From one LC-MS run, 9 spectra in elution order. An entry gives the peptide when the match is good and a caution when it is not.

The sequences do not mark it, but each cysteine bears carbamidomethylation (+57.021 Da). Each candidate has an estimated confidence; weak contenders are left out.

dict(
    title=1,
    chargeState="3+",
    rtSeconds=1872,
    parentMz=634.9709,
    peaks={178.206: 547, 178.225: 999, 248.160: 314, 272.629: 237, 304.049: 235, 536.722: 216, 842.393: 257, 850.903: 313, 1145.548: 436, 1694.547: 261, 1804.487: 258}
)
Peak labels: 248.160 [y2]; 842.393 [y14-NH3++]; 850.903 [y14++]; 1145.548 [y9]
Suggested sequence: AMQNNAKPEQK(+114.04)EGDTK
Estimated confidence: uncertain, 60%
Close rivals: n/a

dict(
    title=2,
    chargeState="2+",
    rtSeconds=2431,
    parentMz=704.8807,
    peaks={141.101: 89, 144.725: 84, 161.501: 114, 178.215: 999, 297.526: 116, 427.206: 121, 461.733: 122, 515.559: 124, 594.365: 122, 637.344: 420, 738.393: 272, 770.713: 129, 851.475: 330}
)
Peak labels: 427.206 [y3]; 637.344 [y5]; 738.393 [y6]; 851.475 [y7]
Suggested sequence: VTDK(+114.04)LTPIHDR
Estimated confidence: probable, 90%
Close rivals: n/a
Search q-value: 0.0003

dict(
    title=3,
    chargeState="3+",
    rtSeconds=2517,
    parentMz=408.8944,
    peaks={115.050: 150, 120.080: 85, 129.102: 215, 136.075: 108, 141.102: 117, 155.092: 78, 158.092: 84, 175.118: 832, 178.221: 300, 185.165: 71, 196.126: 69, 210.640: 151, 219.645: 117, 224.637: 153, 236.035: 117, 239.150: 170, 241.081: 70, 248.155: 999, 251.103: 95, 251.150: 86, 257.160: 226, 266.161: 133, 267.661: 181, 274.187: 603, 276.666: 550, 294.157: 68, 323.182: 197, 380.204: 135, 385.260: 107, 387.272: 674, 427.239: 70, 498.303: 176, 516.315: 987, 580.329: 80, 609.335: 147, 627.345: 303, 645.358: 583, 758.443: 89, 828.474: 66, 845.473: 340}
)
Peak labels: 158.092 [y1-NH3]; 175.118 [y1]; 257.160 [y2-NH3]; 274.187 [y2]; 323.182 [y5++]; 380.204 [b2]; 387.272 [y3]; 498.303 [y4-H2O]; 516.315 [y4]; 627.345 [y5-H2O]; 645.358 [y5]; 758.443 [y6]; 845.473 [y7]
Suggested sequence: HK(+114.04)SIEEIVR
Estimated confidence: secure, 99%
Close rivals: n/a
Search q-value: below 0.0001

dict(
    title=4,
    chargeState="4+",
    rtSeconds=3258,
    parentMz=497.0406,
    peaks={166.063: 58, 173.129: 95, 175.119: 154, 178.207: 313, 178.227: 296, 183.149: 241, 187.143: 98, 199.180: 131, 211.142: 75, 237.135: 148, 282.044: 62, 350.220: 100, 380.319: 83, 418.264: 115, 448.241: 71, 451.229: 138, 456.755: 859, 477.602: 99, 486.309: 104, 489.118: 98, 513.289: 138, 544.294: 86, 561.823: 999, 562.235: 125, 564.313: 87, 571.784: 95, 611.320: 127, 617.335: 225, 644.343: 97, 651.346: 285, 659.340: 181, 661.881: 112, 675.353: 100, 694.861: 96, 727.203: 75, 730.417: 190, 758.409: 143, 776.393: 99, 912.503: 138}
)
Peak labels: 175.119 [y1]; 237.135 [b2]; 350.220 [b3]; 448.241 [y8-NH3++]; 456.755 [y8++]; 561.823 [y10++]; 661.881 [y12++]; 912.503 [y8]
Suggested sequence: VHLAK(+114.04)SLPLPSSVNRPR
Estimated confidence: probable, 90%
Close rivals: n/a
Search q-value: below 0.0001

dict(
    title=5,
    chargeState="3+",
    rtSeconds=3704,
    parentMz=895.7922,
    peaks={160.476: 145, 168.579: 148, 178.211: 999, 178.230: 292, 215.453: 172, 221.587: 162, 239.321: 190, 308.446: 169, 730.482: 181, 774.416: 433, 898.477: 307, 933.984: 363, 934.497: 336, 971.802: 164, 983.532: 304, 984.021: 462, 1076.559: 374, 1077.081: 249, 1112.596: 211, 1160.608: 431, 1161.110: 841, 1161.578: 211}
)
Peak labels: 898.477 [y14++]; 933.984 [y15++]; 983.532 [y16++]; 1076.559 [y17++]; 1160.608 [y19++]; 1161.110 [y19++ isotope]
Suggested sequence: MYAPAWVAPEALQKK(+114.04)PEDTNRR
Estimated confidence: outside chance, 35%
Close rivals: MYAPAWVAPEALQK(+114.04)KPEDTNRR [outside chance, 25%]

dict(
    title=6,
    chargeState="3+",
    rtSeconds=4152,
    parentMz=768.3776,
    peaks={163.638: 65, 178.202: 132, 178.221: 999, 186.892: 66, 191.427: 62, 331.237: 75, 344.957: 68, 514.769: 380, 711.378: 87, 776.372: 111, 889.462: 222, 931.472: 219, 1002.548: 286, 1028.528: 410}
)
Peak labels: 514.769 [y10++]; 931.472 [y9]; 1028.528 [y10]
Suggested sequence: (+42.01)-TGSNEFK(+114.04)LNQPPEDGISSVK
Estimated confidence: uncertain, 60%
Close rivals: n/a

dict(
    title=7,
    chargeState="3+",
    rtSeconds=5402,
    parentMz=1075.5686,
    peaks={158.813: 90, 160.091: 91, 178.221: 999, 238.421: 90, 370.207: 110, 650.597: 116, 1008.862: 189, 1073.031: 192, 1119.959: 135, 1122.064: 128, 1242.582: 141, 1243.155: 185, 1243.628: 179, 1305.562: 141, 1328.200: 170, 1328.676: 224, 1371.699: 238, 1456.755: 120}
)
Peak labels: 160.091 [y3++]; 370.207 [b4]; 1122.064 [y21++]; 1243.155 [y22++]; 1328.200 [y24++]; 1371.699 [y25++]; 1456.755 [y27++]
Suggested sequence: ALQGISGLK(+114.04)VVGESLSPAFHLQLEESTGSR
Estimated confidence: uncertain, 60%
Close rivals: n/a

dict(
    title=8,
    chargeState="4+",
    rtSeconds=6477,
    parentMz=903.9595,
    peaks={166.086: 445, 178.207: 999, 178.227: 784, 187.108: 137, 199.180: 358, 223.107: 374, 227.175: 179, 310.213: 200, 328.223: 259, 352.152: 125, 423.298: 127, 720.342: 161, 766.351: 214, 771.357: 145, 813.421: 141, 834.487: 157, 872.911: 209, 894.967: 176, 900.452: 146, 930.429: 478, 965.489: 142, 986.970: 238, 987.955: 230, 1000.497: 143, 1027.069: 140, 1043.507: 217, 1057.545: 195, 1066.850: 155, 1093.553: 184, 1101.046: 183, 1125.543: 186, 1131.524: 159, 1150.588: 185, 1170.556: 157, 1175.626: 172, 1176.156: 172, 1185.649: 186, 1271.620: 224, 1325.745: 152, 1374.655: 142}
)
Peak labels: 166.086 [y1]; 199.180 [a2]; 223.107 [y2]; 227.175 [b2]; 310.213 [b3-H2O]; 328.223 [b3]; 352.152 [y3]; 423.298 [b4-H2O]; 1170.556 [y9]; 1271.620 [y21++]
Suggested sequence: IITITGTQDQIQNAQYLLQNSVK(+114.04)QYADVEGF
Estimated confidence: uncertain, 60%
Close rivals: n/a

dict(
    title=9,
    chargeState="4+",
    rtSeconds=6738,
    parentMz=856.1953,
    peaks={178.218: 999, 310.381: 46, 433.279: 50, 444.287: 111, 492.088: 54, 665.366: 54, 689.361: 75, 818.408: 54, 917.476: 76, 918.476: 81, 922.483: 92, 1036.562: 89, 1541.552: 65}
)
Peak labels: 444.287 [y4]; 689.361 [y6]; 818.408 [y7]; 917.476 [y8]; 918.476 [y8 isotope]; 922.483 [b9]
Suggested sequence: LPEDPLLSGLLDSPALK(+114.04)ACLDTAVENMPSLK
Estimated confidence: uncertain, 60%
Close rivals: n/a

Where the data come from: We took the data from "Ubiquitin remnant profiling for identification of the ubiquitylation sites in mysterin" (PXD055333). This sample is of Homo sapiens origin. The sample: strain: HEK293T; material: cells; genotype: mysterin RING finger mutant (H4014N) overexpression; extract: K-ε-GG ubiquitin remnant peptide enrichment. Peptides were generated by digestion with trypsin. Recorded with HCD fragmentation (instrument: Orbitrap Fusion Lumos).